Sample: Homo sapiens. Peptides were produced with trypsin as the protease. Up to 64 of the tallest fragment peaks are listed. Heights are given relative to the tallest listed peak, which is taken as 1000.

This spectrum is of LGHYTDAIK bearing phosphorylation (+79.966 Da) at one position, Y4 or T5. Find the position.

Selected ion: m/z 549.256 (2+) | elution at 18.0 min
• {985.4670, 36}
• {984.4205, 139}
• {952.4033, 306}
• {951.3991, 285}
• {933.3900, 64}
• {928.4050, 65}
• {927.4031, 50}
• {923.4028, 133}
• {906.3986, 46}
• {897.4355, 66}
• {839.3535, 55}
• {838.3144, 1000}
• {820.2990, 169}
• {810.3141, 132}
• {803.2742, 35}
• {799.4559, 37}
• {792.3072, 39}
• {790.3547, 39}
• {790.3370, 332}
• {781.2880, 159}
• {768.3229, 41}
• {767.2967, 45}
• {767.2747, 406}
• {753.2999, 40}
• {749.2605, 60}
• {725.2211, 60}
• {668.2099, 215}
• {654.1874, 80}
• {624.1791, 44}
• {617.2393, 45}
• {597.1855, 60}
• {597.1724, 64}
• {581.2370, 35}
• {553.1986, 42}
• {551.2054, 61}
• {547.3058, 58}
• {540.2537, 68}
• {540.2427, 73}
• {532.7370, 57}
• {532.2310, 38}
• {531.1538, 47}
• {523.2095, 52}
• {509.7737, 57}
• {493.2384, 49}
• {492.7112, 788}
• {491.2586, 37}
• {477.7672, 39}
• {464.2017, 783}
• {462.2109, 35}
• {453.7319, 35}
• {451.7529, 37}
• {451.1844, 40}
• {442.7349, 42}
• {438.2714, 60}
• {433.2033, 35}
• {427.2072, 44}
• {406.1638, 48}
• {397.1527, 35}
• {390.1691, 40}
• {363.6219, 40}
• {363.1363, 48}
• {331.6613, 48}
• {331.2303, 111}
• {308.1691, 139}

For y5 at 547.3058 and b4 at 551.2054, Y4 gives a match and placement on T5 gives none. Y4 is the site: LGHY[Phospho]TDAIK.

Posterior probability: 99%
Interpreted peaks: 838.31 is b7; 492.71 is y8++; 464.20 is y7++; 767.27 is b6; 790.34 is y6; 952.40 is b8 13C; 951.40 is b8; 820.30 is b7-H2O; 308.17 is b3; 984.42 is y8; 923.40 is a8; 810.31 is a7; 331.23 is y3; 540.25 is parent-H2O++; 597.17 is HY[Phospho]TD internal; 933.39 is b8-H2O; 551.21 is b4; 749.26 is b6-H2O; 547.31 is y5; 523.21 is a4; 927.40 is y7